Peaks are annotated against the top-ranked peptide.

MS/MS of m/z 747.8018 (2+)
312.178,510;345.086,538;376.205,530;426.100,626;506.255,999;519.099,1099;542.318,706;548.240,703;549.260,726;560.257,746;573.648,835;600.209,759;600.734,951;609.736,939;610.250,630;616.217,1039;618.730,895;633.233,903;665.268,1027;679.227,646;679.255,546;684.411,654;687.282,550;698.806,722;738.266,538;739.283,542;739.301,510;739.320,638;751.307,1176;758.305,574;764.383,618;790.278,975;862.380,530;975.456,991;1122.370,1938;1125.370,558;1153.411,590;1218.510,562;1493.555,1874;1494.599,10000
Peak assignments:
312.178,y2 +HR
506.255,y4 +GH
862.380,y6 +LY[Phospho]
975.456,y7 +L
1218.510,y8 +Y[Phospho]
609.736,y8^2+
633.233,b4
665.268,y9-H2O^2+
698.806,parent-H3PO4^2+
739.283,parent-NH3^2+
1494.599,parent
Candidate sequences:
#1 FEY[Phospho]LLY[Phospho]GHHR	0.99
Molecular formula: C64H89N17O21P2; Bond coverage: 5 of 9; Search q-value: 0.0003; Species: Homo sapiens

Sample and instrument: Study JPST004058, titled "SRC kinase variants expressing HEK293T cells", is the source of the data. The sample comes from Homo sapiens. Sample details: strain: HEK293T; material: cell lysate; extract: TiO2 phosphopeptide enrichment. Digested with trypsin.